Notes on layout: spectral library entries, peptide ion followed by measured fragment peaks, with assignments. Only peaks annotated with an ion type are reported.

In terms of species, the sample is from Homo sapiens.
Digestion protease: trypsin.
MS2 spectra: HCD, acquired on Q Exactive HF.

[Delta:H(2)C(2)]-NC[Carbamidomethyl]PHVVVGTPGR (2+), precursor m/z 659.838
-----
- 133.043:277 [imm(C(cam))]
- 141.066:80 [b1]
- 155.081:54 [int. PG]
- 158.092:574 [y1-NH3]
- 175.119:260 [y1]
- 207.124:311 [int. PH-CO]
- 209.139:123 [int. HV-CO]
- 235.119:660 [int. PH]
- 237.134:118 [int. HV]
- 273.101:365 [a2]
- 301.096:243 [b2]
- 312.166:336 [y3-NH3]
- 329.193:186 [y3]
- 334.186:156 [int. PHV]
- 433.255:115 [int. PHVV]
- 461.266:154 [y9^2]
- 487.261:317 [y5]
- 507.213:92 [a4]
- 509.792:123 [y10^2]
- 518.180:62 [b4-NH3]
- 532.322:54 [int. PHVVV]
- 535.207:250 [b4]
- 586.329:448 [y6]
- 606.280:93 [a5]
- 634.274:103 [b5]
- 667.387:48 [y7-H2O]
- 685.397:976 [y7]
- 733.341:57 [b6]
- 784.465:1000 [y8]
- 921.524:294 [y9]
- 1000.567:46 [y10-H2O]
- 1018.577:836 [y10]
-----
Probability correct: 0.90